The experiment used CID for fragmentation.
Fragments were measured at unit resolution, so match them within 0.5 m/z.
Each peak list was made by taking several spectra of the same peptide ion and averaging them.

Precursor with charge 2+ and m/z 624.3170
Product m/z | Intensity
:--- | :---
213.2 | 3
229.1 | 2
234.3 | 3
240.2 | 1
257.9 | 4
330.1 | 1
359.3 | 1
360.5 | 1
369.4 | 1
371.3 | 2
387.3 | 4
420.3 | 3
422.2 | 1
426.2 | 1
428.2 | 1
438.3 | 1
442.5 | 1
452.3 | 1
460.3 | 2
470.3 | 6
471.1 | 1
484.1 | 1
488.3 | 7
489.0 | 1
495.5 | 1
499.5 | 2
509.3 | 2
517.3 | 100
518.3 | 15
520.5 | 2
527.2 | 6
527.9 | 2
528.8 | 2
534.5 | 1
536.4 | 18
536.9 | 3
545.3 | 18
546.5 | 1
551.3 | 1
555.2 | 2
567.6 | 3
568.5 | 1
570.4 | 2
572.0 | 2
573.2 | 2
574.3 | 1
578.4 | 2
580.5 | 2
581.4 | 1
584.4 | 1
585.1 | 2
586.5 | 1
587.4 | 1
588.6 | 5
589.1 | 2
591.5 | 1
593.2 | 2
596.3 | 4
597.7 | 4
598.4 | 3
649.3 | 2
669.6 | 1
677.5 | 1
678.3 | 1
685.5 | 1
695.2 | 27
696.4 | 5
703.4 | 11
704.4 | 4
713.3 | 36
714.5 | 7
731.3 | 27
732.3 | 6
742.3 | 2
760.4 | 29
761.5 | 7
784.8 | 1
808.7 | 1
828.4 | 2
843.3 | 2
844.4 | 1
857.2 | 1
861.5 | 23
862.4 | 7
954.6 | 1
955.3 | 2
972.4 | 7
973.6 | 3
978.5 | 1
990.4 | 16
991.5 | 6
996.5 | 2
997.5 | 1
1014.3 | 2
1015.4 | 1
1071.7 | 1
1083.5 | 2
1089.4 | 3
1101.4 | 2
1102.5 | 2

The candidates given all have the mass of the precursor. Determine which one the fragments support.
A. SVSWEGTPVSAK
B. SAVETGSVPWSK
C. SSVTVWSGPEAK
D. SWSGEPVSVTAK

B

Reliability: 99%
Marked peaks: 234.3 (y2), 387.3 (b4), 420.3 (y3), 470.3 (b5-H2O), 471.1 (b5-H2O 13C), 488.3 (b5), 517.3 (y4), 518.3 (y4 13C), 527.2 (b6-H2O), 536.4 (y10-H2O(2+)), 545.3 (b6), 598.4 (y5-H2O), 703.4 (y6), 704.4 (y6 13C), 713.3 (b8-H2O), 731.3 (b8), 732.3 (b8 13C), 760.4 (y7), 761.5 (y7 13C), 861.5 (y8), 862.4 (y8 13C), 972.4 (y9-H2O), 973.6 (y9-H2O 13C), 990.4 (y9), 991.5 (y9 13C), 996.5 (b10-H2O), 997.5 (b10-H2O 13C)